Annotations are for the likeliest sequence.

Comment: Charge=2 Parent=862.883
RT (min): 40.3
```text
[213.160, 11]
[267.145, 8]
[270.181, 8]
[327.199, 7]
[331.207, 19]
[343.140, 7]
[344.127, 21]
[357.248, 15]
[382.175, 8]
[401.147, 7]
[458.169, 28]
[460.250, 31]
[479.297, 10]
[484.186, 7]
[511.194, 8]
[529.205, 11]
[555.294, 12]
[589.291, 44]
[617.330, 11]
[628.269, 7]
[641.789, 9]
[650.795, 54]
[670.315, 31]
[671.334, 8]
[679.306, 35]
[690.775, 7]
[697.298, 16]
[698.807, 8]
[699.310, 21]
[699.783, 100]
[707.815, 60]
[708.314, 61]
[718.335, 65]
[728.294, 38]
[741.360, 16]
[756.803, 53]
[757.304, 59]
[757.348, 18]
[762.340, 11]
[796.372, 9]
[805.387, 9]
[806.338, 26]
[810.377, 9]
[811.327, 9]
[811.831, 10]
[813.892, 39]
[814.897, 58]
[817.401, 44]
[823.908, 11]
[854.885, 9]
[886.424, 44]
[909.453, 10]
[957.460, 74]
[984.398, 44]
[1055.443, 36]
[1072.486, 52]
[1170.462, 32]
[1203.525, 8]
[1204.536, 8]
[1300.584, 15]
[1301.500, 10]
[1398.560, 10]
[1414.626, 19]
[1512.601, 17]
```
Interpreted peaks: 213.16 = b2, 270.18 = b3, 327.20 = b4, 331.21 = y3, 343.14 = int GGPM, 344.13 = int PMD, 401.15 = int GPMD, 460.25 = y4, 484.19 = y8-NH3 2+, 555.29 = b6, 589.29 = y5, 650.80 = y12-H3PO4 2+, 670.32 = b7, 679.31 = y13-H3PO4 2+, 690.78 = y12-H2O 2+, 699.78 = y12 2+, 707.82 = y14-H3PO4 2+, 708.31 = y14-H3PO4 2+ iso1, 718.34 = y6, 728.29 = y13 2+, 741.36 = b8, 756.80 = y14 2+, 757.30 = y14 2+ iso1, 757.35 = y15-H3PO4 2+, 806.34 = y15 2+, 810.38 = b9-H3PO4, 813.89 = parent-H3PO4 2+, 817.40 = y7, 886.42 = y8-H3PO4, 909.45 = b10-H3PO4, 957.46 = y9-H3PO4, 984.40 = y8, 1055.44 = y9, 1072.49 = y10-H3PO4, 1170.46 = y10, 1203.53 = y11-H3PO4, 1204.54 = y11-H3PO4 iso1, 1300.58 = y12-H3PO4, 1301.50 = y11, 1398.56 = y12, 1414.63 = y14-H3PO4, 1512.60 = y14
Rank 1: LVGGPMDAS[Phospho]VEEEGVR [very high, 99%]
Mods: phosphorylation on S9; Formula: C68H114N19O29PS; Intensity explained: 81%; Cleavages seen: 13 of 15; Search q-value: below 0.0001; Measured neutral mass: 1723.751 Da

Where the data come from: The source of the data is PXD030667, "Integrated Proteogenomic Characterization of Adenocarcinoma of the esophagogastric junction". Sampled organism(s): Homo sapiens. Proteogenomic study of adenocarcinoma of the esophagogastric junction (AEG), profiling the proteome and phosphoproteome of tumor tissues and paired normal adjacent tissues from 103 untreated patients. Tumor versus normal differences and proteomic subtypes of tumors were examined. Digestion protease: trypsin. Instrument of acquisition: autoflex.